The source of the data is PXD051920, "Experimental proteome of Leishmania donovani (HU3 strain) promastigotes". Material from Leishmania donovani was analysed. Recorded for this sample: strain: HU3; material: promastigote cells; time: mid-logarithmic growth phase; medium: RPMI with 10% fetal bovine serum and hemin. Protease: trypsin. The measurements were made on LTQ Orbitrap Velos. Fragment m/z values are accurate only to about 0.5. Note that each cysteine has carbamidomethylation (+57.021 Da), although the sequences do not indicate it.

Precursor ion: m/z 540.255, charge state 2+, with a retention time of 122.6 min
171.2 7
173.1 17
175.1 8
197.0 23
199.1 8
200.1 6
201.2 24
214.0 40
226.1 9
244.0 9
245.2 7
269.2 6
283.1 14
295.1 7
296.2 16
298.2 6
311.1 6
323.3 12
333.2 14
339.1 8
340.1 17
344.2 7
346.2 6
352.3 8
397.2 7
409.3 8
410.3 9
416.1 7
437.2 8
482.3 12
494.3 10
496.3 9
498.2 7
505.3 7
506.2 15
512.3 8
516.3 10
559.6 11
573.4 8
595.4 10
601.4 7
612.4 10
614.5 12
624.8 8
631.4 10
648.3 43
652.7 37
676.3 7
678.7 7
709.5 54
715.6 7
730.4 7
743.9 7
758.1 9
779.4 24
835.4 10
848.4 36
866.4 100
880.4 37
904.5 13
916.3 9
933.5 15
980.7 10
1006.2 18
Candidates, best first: {"VNSMEWWK": "99%"}
Formula: C50H70N12O13S; Theoretical neutral mass: 1078.4906 Da; Matched intensity: 29%
Peak annotations: 214.0 b2, 283.1 b3-18, 333.2 y2, 648.3 y4, 730.4 b6-17, 779.4 y5, 866.4 y6, 916.3 b7-17, 933.5 b7